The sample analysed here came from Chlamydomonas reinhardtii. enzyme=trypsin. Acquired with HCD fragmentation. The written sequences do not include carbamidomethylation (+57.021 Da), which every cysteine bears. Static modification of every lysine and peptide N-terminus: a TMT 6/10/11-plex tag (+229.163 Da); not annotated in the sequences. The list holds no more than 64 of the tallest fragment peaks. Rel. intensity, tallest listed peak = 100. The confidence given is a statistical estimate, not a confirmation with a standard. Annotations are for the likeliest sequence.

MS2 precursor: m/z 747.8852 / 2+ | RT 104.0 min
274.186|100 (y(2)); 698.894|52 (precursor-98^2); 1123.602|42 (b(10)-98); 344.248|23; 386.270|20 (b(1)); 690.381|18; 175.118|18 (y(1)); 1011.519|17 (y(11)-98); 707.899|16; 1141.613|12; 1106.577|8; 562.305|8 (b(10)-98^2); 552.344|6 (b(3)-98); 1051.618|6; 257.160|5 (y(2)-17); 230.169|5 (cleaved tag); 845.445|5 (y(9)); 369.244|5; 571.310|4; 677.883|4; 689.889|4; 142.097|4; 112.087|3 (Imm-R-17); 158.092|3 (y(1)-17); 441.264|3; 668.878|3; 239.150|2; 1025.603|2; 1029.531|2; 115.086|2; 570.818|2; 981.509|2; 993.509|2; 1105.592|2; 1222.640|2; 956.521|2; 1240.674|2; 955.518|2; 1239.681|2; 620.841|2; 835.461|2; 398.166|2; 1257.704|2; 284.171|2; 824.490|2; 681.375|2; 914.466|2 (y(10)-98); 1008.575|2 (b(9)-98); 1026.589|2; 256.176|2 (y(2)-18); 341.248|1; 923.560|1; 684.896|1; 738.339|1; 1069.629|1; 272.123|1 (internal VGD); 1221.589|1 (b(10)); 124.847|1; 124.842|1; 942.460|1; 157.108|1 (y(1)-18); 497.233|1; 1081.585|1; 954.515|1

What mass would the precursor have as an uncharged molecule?
1493.756 Da; that is (m/z − 1.00728) times 2.

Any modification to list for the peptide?
Yes; phosphorylation on S3.

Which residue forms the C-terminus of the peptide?
Arginine, symbol R.

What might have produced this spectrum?
RPS[Phospho]GSGVVGDVR, very strong, 98%